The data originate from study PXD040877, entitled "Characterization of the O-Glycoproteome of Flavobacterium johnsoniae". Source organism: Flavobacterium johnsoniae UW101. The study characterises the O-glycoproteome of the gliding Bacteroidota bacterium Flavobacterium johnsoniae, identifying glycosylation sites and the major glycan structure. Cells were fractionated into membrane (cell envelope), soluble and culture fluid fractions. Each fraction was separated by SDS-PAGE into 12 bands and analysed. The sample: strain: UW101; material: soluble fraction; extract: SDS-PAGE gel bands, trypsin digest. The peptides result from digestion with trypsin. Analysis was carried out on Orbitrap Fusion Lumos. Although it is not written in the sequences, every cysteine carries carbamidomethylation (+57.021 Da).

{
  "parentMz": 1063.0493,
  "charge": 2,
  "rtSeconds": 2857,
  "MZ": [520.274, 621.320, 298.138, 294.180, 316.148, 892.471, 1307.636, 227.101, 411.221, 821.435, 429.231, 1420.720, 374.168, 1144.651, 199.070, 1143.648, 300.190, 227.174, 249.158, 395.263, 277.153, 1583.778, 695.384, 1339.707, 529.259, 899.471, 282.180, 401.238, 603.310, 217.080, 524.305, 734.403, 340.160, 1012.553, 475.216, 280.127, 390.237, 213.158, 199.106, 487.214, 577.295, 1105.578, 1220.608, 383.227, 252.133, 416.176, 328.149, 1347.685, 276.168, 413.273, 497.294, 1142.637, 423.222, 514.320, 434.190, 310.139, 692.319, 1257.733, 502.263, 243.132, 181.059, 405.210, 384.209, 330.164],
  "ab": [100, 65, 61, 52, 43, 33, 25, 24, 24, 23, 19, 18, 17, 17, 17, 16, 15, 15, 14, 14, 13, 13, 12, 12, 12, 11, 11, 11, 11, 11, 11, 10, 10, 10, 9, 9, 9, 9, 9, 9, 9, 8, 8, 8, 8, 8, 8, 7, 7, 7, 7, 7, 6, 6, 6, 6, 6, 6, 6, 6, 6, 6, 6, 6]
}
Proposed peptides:
1) ESVLLYLSDNVASITPEFK 0.99
Modified residues: none | Chemical formula: C97H153N21O32 | Explained intensity: 76% | Bond coverage: 15 of 18 | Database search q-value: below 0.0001 | Source protein: beta-glucosidase (Fjoh_1564, A5FJM2) | Position in protein: 680-698 | Species: Flavobacterium johnsoniae | Measured neutral mass: 2124.084 Da
Explained peaks:
b2-H2O	199.070
int TP	199.106
int VL	213.158
b2	217.080
int PE	227.101
int LL	227.174
y2-H2O	276.168
y2-NH3	277.153
int SVL-H2O	282.180
y2	294.180
b3-H2O	298.138
int SVL	300.190
int TPE-H2O	310.139
b3	316.148
int TPE	328.149
int PEF	374.168
int LLY	390.237
a4	401.238
y3-H2O	405.210
b4-H2O	411.221
int SVLL	413.273
int SDNV	416.176
y3	423.222
b4	429.231
int TPEF	475.216
y4-H2O	502.263
y4	520.274
b5-H2O	524.305
y5-H2O	603.310
y5	621.320
y6	734.403
y7	821.435
y8	892.471
y10	1105.578
y11	1220.608
y12	1307.636
y13	1420.720
y14	1583.778
Another precursor seems to contribute: SDFPNQVNNVLGFPYIFR/2 at m/z 1064.03, with y5 695.384, y7 899.471, y8 1012.553, y11 1339.707